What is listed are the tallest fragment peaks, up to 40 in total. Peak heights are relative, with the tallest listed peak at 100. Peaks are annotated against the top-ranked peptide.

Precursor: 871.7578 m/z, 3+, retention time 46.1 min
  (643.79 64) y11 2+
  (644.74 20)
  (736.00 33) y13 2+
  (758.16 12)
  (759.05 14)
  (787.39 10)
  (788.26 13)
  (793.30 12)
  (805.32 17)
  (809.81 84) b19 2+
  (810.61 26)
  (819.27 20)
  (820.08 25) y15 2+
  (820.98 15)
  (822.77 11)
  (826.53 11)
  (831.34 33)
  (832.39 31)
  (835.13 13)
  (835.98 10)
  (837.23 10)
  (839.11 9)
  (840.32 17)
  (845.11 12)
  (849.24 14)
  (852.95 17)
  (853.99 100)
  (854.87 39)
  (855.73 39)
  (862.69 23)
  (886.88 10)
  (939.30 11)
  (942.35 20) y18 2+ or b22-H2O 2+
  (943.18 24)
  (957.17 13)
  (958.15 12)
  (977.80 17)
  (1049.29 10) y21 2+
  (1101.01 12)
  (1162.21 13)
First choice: ASTSAVAAASSAPAPSPPPPNAM[Oxidation]IYDR (80%); alternatively anything else (20%)

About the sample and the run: Proteins were proteolysed with trypsin. Fragmentation by CID. MS2 resolution: low (0.5 m/z tolerance).